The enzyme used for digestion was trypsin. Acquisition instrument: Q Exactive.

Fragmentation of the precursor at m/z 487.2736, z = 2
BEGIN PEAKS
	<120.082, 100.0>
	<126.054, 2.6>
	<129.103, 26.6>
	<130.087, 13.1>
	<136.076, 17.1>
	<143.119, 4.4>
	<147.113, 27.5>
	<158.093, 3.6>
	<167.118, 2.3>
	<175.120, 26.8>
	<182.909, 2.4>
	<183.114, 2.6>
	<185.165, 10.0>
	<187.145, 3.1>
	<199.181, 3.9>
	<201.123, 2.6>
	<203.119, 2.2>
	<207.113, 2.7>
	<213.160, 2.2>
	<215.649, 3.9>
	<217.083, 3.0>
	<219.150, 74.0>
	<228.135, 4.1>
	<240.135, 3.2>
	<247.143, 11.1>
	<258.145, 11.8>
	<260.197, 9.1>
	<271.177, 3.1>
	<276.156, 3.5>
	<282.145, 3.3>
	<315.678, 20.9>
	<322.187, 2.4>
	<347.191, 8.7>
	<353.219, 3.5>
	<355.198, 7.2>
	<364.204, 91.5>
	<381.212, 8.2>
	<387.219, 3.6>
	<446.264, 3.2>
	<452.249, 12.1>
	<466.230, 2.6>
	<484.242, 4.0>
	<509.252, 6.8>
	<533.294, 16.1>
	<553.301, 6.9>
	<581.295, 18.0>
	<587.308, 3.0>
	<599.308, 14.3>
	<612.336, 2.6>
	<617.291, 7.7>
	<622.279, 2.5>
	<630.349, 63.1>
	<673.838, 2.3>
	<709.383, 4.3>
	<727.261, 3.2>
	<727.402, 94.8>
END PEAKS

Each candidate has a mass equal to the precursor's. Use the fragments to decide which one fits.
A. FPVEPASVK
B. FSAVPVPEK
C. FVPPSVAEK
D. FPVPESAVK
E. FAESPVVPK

C, FVPPSVAEK. b and y ions with a match: 3 for A, 2 for B, 10 for C, 4 for D and 1 for E.

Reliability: very high
Assigned peaks: 147.113 [y1], 276.156 [y2], 347.191 [y3], 446.264 [y4], 533.294 [y5], 630.349 [y6], 315.678 [y6(2+)], 727.402 [y7], 364.204 [y7(2+)], 247.143 [b2], 129.103 [y1-H2O], 130.087 [y1-NH3], 258.145 [y2-H2O], 612.336 [y6-H2O], 709.383 [y7-H2O], 355.198 [y7-H2O(2+)], 219.150 [a2], 282.145 [PPS internal], 381.212 [VPPS internal], 452.249 [PPSVA internal], 484.242 [PSVAE internal], 581.295 [PPSVAE internal], 120.082 [F immonium]